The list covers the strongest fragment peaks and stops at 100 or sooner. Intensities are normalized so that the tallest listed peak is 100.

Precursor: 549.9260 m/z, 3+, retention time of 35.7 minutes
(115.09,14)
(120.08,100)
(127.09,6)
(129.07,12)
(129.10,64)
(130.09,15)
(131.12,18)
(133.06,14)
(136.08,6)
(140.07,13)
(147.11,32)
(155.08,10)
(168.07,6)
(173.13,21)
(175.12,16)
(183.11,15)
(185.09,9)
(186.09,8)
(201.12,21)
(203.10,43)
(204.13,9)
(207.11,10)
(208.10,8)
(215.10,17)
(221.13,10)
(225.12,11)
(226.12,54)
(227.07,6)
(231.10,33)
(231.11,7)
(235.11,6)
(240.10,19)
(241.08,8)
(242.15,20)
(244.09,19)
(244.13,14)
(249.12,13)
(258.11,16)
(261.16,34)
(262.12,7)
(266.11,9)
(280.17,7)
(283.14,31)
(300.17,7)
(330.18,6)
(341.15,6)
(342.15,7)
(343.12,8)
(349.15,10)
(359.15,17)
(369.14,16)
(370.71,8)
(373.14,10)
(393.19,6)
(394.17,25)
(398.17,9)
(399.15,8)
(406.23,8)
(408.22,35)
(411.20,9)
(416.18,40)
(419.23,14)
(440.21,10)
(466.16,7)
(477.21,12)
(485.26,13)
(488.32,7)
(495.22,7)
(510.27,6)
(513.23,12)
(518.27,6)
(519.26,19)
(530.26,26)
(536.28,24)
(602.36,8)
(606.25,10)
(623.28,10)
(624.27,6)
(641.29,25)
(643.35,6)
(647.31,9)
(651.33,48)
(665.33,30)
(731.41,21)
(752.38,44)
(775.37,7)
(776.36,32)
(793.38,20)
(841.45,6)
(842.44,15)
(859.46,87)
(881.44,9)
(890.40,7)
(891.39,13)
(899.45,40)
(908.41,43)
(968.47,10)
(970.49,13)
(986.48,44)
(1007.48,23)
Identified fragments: y1 +K (147.11) | y2 +N (261.16) | y3 +F (408.22) | y4 +Q (536.28) | y5 +E (665.33) | y6 +Q (793.38) | y7 +D (908.41) | y8 +V (1007.48) | b2 +TE (231.10) | b3 +Q (359.15) | b4 +G (416.18) | b5 +P (513.23) | b6 +Q (641.29) | y1-H2O (129.10) | y1-NH3 (130.09) | y2-NH3 (244.13) | y4-H2O (518.27) | y4-NH3 (519.26) | y5-H2O (647.31) | y6-H2O (775.37) | y6-NH3 (776.36) | y7-H2O (890.40) | y7-NH3 (891.39) | b3-H2O (341.15) | b4-H2O (398.17) | b4-NH3 (399.15) | b5-H2O (495.22) | b6-H2O (623.28) | b6-NH3 (624.27) | a2 (203.10) | internal-QGP (283.14) | internal-DQE (373.14) | internal-QGPQ (411.20) | internal-PQVD (440.21) | imm. F (120.08)
Candidate: TEQGPQVDQEQFNK (very strong)
Mods: none
Elemental formula: C69H106N20O27
Theoretical neutral mass: 1646.7536 Da
Precursor mass error: +1.5 ppm
Matched intensity: 45%
Bonds covered: 12 of 13
Protein's organism: Dicentrarchus labrax
Precursor neutral mass: 1646.756 Da
Probably mixed in: LQQENSILR, 2+, precursor 550.81. Ions: y1 (175.12) | b2 (242.15) | y4 (488.32) | y5 (602.36) | y6 (731.41) | y7 (859.46)

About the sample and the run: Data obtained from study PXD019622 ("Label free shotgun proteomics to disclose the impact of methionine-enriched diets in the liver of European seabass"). The origin of the sample is Dicentrarchus labrax. The proteins had been digested by trypsin. The data come from Q Exactive.